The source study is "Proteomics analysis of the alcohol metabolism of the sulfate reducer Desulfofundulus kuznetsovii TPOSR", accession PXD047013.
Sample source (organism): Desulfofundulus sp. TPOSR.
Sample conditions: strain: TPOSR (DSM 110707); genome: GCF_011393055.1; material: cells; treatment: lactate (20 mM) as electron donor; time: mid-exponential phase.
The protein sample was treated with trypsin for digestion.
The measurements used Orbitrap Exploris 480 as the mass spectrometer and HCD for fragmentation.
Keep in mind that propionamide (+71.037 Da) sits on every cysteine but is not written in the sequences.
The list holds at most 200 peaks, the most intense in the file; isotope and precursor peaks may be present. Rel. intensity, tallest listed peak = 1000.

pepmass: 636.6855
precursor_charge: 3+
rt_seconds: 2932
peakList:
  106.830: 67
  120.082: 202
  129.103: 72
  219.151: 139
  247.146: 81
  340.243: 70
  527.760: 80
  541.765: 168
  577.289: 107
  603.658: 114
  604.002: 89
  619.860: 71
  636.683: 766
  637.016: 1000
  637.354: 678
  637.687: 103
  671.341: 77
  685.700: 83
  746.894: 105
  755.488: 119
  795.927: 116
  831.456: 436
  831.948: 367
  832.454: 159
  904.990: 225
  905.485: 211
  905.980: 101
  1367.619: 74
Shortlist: {"VFAVSVLAQEAPLSLIGR, carrying a calcium ion in place of two protons (+37.947 Da) at an undetermined site": 0.40, "none of these": 0.60}
Precursor neutral mass: 1907.035 Da
Peak annotations: 637.02 = parent^3 iso1 | 636.68 = parent^3 | 637.35 = parent^3 iso2 | 831.46 = y16^2 | 904.99 = y17^2 | 905.49 = y17^2 iso1 | 120.08 = F immonium | 219.15 = a2 | 755.49 = y7 | 603.66 = y17^3 | 637.69 = parent^3 iso3 | 905.98 = y17^2 iso2 | 247.15 = b2